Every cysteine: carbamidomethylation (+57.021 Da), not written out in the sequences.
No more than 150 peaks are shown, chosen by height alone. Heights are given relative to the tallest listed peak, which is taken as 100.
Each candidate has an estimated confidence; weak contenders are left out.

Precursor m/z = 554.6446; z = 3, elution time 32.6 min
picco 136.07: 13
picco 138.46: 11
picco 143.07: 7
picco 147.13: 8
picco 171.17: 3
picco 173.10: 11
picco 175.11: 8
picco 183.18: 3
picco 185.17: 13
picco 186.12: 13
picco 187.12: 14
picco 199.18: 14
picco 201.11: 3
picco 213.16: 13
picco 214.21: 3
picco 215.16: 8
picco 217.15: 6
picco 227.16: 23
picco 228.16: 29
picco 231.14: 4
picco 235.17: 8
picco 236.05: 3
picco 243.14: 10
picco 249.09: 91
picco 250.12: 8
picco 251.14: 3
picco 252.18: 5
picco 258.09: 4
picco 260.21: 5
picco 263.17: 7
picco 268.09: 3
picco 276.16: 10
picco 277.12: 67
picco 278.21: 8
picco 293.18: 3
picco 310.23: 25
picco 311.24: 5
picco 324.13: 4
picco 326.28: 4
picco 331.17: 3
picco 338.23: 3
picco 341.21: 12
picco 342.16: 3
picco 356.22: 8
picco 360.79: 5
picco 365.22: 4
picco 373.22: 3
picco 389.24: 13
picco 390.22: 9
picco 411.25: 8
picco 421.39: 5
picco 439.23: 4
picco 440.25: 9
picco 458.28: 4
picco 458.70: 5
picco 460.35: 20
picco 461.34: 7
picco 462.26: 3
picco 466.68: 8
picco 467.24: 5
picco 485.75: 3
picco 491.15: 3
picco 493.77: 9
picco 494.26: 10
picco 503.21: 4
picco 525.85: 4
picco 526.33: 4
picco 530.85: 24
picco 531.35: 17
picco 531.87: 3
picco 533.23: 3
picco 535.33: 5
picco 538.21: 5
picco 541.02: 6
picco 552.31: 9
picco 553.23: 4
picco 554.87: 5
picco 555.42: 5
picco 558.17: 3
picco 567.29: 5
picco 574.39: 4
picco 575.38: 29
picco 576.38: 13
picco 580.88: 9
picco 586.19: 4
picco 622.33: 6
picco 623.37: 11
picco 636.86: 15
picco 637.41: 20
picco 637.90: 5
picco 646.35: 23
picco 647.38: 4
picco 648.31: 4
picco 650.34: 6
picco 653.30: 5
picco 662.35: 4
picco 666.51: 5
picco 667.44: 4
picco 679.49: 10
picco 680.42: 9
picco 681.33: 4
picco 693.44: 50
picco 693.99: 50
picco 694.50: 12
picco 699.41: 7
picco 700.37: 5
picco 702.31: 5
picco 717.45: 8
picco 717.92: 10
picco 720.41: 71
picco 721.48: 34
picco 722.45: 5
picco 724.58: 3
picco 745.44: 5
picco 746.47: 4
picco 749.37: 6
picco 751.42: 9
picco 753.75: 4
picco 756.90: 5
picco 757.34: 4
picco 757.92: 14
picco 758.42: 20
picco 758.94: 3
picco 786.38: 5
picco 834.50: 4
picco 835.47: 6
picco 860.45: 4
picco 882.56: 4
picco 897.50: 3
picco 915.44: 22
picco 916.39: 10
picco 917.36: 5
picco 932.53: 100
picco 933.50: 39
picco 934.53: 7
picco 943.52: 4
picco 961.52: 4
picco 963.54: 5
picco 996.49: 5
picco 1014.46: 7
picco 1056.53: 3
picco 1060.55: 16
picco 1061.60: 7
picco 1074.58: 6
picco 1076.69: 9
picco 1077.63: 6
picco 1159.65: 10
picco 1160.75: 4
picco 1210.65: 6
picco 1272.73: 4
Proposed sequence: FEILVKPDPALEYK
Probability correct: 99%
Elemental formula: C80H124N16O22 | Calculated mass: 1660.9076 Da | Precursor mass error: +2.6 ppm | Matched intensity: 42% | Bonds covered: 13 of 13 | Protein match: Shwachman-Bodian-Diamond syndrome protein (Nmar_0430, A9A5C7) | Position in protein: 16-29 | Neutral mass: 1660.912 Da
Fragment assignments:
- y1, 147.13
- y2, 310.23
- y3, 439.23
- y4, 552.31
- y5, 623.37
- y6, 720.41
- y7, 835.47
- y8, 932.53
- y9, 1060.55
- y9^2+, 530.85
- y10, 1159.65
- y11, 1272.73
- y11^2+, 636.86
- y12^2+, 693.44
- y13^2+, 757.92
- b2, 277.12
- b4, 503.21
- y4-NH3, 535.33
- y8-NH3, 915.44
- a2, 249.09
- immonium Y, 136.07
- y4 13C, 553.23
- y6 13C, 721.48
- y8-NH3 13C, 916.39
- y8 13C, 933.50
- y9 13C, 1061.60
- y10 13C, 1160.75

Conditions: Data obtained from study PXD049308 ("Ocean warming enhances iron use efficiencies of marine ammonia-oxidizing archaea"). Taxon: Nitrosopumilus maritimus SCM1. Sample details: strain: SCM1; material: whole cells; medium: trace metal clean medium with 1 mM ammonia. Digestion was done with trypsin. Acquisition was done on Orbitrap Fusion. Fragment masses are of low resolution, good to about 0.5 m/z.